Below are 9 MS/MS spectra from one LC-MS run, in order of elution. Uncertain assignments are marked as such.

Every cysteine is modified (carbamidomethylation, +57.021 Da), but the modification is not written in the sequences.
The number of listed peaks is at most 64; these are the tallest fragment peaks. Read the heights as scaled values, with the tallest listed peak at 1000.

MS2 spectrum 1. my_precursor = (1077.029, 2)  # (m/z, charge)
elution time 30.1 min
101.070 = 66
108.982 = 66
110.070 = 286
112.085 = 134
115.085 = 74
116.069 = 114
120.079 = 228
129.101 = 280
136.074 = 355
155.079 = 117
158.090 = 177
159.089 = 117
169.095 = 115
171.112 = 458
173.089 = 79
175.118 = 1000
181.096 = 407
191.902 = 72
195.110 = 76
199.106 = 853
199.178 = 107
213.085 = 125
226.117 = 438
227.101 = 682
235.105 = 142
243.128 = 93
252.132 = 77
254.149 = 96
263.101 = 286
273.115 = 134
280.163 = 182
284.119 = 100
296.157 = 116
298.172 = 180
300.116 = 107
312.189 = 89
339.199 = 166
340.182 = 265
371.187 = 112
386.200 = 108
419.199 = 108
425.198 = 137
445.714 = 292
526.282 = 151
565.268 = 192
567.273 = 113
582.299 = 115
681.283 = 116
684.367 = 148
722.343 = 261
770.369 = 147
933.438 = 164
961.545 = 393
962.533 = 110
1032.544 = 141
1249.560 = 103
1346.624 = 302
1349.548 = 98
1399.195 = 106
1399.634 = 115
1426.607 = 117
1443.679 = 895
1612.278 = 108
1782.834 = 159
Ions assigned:
  175.118 y1
  582.299 y4
  770.369 y6
  933.438 y7
  1249.560 y10
  1346.624 y11
  1443.679 y12
  722.343 y12++
  1782.834 y15
  173.089 b2
  371.187 b4
  158.090 y1-NH3
  565.268 y4-NH3
  155.079 b2-H2O
  252.132 b3-H2O
  296.157 internal PTP
  340.182 internal PEL
  425.198 internal PTPE
  101.070 immonium Q
  112.085 immonium R-NH3
  120.079 immonium F
  136.074 immonium Y
Peptide matches:
- ATPTPELPPTQSYTSPYFR - 90%
Molecular formula: C99H145N23O31
Matched intensity: 39%
Cleavage: one end was not made by the enzyme

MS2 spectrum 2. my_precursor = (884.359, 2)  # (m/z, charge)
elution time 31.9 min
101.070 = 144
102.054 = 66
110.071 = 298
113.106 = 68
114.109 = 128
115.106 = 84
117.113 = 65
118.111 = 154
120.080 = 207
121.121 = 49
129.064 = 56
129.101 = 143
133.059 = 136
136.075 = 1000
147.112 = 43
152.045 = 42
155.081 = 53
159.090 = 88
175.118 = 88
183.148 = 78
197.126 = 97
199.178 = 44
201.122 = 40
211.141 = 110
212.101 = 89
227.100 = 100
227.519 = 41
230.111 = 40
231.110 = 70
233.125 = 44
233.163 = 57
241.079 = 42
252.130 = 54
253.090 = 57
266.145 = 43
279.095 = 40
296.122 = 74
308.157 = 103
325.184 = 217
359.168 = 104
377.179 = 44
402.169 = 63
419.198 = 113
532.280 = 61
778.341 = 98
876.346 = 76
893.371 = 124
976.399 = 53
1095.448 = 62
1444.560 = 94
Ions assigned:
  133.059 y1
  296.122 y2
  419.198 b3
  532.280 b4
  778.341 b6
  893.371 b7
  279.095 y2-NH3
  402.169 b3-NH3
  876.346 b7-NH3
  976.399 b8-H2O
  102.054 immonium E
  120.080 immonium F
  136.075 immonium Y
Peptide matches:
- RFDLMDDTEEGYYN - 90%
Molecular formula: C76H106N18O29S
Matched intensity: 40%
Cleavage: one end was not made by the enzyme

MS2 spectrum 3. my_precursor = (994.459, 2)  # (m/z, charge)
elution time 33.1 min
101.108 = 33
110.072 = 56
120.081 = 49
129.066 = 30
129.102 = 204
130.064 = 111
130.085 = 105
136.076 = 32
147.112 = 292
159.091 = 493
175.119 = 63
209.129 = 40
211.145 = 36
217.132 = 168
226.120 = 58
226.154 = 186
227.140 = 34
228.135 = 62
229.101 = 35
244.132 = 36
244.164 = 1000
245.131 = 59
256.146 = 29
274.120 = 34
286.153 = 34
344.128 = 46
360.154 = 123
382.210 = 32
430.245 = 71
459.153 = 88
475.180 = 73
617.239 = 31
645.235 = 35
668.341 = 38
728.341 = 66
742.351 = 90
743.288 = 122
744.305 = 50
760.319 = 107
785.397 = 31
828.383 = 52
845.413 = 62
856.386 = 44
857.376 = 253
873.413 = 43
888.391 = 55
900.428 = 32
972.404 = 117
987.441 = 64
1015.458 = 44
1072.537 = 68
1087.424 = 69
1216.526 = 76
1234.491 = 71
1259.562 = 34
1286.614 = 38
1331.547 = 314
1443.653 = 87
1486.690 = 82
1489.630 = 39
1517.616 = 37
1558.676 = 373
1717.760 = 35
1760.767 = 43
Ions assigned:
  147.112 y1
  244.164 y2
  430.245 y3
  888.391 y7
  1286.614 y10
  1760.767 y14
  129.066 b2
  228.135 b3
  987.441 b9
  1443.653 b13
  1558.676 b14
  129.102 y1-H2O
  130.085 y1-NH3
  226.154 y2-H2O
  227.140 y2-NH3
  211.145 internal IP
  229.101 internal PM
  344.128 internal PMD
  360.154 internal PFD
  459.153 internal PMDD
  475.180 internal PFDD
  645.235 internal PMDDW
  760.319 internal PFDDER
  101.108 immonium K
  120.081 immonium F
  159.091 immonium W
Peptide matches:
- AGVPFDDERIPMDDWPK - 99%
Molecular formula: C89H130N22O28S
Matched intensity: 59%
Cleavage: one end was not made by the enzyme

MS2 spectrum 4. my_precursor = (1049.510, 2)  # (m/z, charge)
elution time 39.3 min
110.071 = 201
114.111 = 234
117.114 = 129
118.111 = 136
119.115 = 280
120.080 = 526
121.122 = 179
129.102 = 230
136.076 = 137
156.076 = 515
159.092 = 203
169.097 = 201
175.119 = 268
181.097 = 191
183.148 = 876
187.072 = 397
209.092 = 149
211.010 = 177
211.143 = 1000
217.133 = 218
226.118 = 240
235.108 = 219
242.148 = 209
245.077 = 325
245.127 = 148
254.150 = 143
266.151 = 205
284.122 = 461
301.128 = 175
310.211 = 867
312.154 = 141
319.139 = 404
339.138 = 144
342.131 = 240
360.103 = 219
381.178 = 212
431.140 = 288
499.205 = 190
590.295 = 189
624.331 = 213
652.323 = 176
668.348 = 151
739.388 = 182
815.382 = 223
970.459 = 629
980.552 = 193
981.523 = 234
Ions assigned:
  156.076 y1
  319.139 y2
  590.295 y5
  970.459 y9
  187.072 b2
  431.140 b4
  301.128 y2-H2O
  266.151 internal PPA
  284.122 internal PAD
  310.211 internal PIV
  360.103 internal DED
  381.178 internal PPAD
  110.071 immonium H
  120.080 immonium F
  136.076 immonium Y
Peptide matches:
- ADEDFPIVIQPPADGTLYH - 75%

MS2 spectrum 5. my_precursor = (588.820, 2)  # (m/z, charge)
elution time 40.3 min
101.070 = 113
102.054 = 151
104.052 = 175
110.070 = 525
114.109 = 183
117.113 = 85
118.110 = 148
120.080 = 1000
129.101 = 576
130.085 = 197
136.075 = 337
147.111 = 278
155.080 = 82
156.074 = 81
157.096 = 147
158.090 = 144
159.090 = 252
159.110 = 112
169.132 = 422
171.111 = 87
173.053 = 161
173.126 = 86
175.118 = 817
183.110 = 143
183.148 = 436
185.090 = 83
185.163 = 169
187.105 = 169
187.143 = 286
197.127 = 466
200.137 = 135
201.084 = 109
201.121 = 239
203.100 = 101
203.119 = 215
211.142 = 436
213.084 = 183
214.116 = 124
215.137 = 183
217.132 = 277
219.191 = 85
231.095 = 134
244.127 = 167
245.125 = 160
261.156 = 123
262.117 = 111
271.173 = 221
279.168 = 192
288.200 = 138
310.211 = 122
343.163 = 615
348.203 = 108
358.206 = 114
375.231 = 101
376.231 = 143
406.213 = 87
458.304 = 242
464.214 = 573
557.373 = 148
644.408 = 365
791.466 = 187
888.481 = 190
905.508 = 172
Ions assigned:
  175.118 y1
  288.200 y2
  458.304 y4
  557.373 y5
  644.408 y6
  791.466 y7
  905.508 y8
  173.053 b2
  158.090 y1-NH3
  271.173 y2-NH3
  888.481 y8-NH3
  244.127 a3
  120.080 immonium F
Peptide matches:
- GDVNFSVGILR - 99%
Molecular formula: C52H85N15O16
Matched intensity: 27%
Cleavage: one end was not made by the enzyme

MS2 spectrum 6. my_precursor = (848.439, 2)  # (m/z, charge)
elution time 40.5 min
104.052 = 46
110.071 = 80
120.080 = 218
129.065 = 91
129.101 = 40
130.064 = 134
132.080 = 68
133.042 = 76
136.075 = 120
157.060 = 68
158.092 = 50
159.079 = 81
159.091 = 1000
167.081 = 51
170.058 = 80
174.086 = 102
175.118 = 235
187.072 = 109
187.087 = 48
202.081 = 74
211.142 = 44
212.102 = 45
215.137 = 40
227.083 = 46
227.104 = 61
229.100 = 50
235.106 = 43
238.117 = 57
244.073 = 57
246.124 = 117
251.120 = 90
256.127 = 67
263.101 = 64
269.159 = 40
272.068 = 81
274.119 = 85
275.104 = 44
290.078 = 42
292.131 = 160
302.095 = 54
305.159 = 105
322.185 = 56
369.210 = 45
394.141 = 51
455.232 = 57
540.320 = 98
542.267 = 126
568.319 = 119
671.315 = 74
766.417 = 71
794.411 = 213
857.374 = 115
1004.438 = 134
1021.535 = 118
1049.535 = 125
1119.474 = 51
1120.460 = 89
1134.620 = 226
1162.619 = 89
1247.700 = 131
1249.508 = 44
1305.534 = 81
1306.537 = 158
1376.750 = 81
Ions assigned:
  292.131 y2
  455.232 b4
  568.319 b5
  794.411 b7
  1049.535 b10
  1162.619 b11
  274.119 y2-H2O
  540.320 a5
  766.417 a7
  1021.535 a10
  1134.620 a11
  133.042 immonium C(cam)
Peptide matches:
- RSPNLPEPSALIECL - 90%
Molecular formula: C73H122N20O24S
Matched intensity: 22%
Cleavage: one end was not made by the enzyme

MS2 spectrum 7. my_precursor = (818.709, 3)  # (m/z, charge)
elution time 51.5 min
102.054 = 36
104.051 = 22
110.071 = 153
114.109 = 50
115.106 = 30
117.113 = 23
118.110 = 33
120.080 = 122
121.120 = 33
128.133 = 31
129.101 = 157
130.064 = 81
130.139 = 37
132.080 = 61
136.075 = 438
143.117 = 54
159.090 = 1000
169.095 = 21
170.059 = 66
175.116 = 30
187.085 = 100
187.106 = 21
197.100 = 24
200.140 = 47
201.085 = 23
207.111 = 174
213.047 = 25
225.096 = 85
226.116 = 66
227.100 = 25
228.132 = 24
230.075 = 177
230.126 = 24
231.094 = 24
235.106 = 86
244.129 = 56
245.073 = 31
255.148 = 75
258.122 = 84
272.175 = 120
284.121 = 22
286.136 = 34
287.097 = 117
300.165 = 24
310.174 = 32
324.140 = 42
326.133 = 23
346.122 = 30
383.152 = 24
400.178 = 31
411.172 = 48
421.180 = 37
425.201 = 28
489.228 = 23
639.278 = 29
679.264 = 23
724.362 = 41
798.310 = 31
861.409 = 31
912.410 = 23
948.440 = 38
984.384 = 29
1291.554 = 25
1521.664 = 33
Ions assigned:
  310.174 y2
  425.201 y3
  724.362 y5
  861.409 y6
  948.440 y7
  1521.664 y12
  235.106 b2
  421.180 b3
  207.111 a2
  169.095 internal VS-H2O
  187.106 internal VS
  197.100 internal SH-CO
  225.096 internal SH
  228.132 internal LN
  230.075 internal ND
  230.126 internal AW-CO
  231.094 internal TE
  244.129 internal DK
  245.073 internal ED
  258.122 internal AW
  272.175 internal WL-CO
  286.136 internal DGI
  287.097 internal NDG
  300.165 internal WL
  324.140 internal HW
  346.122 internal TED
  400.178 internal LNDG
  411.172 internal SHW
  102.054 immonium E
  110.071 immonium H
  136.075 immonium Y
  159.090 immonium W
Peptide matches:
- YAWLNDGITEDEVSHWLDKY - 85%
Molecular formula: C113H156N26O36
Matched intensity: 69%
Cleavage: one end was not made by the enzyme

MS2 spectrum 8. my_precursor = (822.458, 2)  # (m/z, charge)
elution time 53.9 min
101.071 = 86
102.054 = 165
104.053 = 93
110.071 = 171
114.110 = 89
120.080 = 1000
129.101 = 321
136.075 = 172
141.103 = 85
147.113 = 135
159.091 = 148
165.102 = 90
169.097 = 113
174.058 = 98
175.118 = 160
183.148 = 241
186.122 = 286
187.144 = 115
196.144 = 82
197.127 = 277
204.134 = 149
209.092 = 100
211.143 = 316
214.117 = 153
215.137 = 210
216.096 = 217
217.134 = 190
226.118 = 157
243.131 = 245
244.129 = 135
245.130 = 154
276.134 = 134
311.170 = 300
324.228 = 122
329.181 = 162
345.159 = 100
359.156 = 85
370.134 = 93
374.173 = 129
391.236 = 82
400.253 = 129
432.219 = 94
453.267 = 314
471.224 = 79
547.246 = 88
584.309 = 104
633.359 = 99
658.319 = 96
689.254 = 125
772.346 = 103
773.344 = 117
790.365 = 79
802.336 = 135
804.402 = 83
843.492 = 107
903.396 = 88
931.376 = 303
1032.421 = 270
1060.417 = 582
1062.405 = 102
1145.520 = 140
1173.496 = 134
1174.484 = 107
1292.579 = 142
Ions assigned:
  147.113 y1
  391.236 y3
  633.359 y5
  843.492 y7
  215.137 b2
  329.181 b3
  129.101 y1-H2O
  197.127 b2-H2O
  311.170 b3-H2O
  187.144 a2
  102.054 immonium E
  104.053 immonium M
Peptide matches:
- LTNVMIEPIIEMLK - 80%

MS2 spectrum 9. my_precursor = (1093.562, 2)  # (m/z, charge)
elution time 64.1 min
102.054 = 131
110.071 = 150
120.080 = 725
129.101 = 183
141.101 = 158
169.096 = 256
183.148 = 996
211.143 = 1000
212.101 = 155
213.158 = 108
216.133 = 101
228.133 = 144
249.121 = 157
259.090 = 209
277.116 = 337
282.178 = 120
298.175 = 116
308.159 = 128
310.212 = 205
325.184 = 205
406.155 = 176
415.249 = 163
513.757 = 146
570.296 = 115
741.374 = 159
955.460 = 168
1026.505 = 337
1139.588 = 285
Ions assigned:
  415.249 y4
  169.096 b2
  282.178 b3
  741.374 b7
  955.460 b9
  1026.505 b10
  513.757 b10++
  1139.588 b11
  570.296 b11++
  141.101 a2
  298.175 internal PLS
  310.212 internal PLV
  325.184 internal LNP
  102.054 immonium E
  120.080 immonium F
Peptide matches:
- APLSKDEVDALFEELNPLVS - 90%
Molecular formula: C98H156N22O34
Matched intensity: 46%
From protein: Myoglobin (CSKR_112293, Q8T6J8)
Cleavage: one end was not made by the enzyme

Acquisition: Species in the dataset: Rattus norvegicus and Clonorchis sinensis. Recorded for this sample: time: adult stage. For digestion, trypsin was used. Source instrument: LTQ Orbitrap Elite.